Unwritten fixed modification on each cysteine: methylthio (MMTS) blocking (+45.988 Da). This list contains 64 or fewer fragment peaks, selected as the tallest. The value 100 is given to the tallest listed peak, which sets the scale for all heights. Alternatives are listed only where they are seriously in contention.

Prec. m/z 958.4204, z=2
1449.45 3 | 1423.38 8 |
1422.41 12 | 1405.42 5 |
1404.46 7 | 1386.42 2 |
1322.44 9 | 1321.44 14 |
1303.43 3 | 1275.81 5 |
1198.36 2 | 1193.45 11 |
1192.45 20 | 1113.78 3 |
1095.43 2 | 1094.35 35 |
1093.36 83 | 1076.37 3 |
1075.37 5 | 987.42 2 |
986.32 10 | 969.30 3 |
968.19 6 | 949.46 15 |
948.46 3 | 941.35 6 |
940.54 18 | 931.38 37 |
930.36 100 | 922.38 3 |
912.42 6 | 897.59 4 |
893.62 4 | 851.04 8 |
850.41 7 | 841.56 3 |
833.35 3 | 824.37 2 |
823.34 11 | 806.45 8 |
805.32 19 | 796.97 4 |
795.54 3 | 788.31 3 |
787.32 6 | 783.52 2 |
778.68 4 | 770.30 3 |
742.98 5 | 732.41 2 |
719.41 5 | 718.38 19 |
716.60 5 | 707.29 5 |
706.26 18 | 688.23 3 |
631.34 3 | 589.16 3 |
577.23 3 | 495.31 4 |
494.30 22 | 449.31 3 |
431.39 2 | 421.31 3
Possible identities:
- ESSYQEVYPDSHPSYK [99%]
Chemical formula: C85H118N20O31
Calculated mass: 1914.8272 Da
Intensity explained: 80%
Protein: Cuticular protein (BEMITA_LOCUS4202, A0A9P0C8N0)
Species: Bemisia tabaci
Matched peaks:
  494.30 y4
  495.31 y4 M+1
  577.23 b5-H2O
  631.34 y5
  706.26 b6-H2O
  718.38 y6
  719.41 y6 M+1
  805.32 b7-H2O
  806.45 b7-H2O M+1
  823.34 b7
  824.37 b7 M+1
  833.35 y7
  850.41 y14 2+
  912.42 y8-H2O
  930.36 y8
  931.38 y8 M+1
  949.46 precursor-H2O 2+
  968.19 b8-H2O
  986.32 b8
  987.42 b8 M+1
  1075.37 y9-H2O
  1093.36 y9
  1094.35 y9 M+1
  1192.45 y10
  1193.45 y10 M+1
  1198.36 b10
  1303.43 y11-H2O
  1321.44 y11
  1322.44 y11 M+1
  1404.46 b12-H2O
  1422.41 b12
  1423.38 b12 M+1
  1449.45 y12

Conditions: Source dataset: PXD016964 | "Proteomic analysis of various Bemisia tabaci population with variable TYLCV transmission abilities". The sample originates from Bemisia tabaci. Digested with trypsin. Mass spectrometer used: LTQ Orbitrap Velos. The fragment scans are low resolution (about ±0.5 m/z).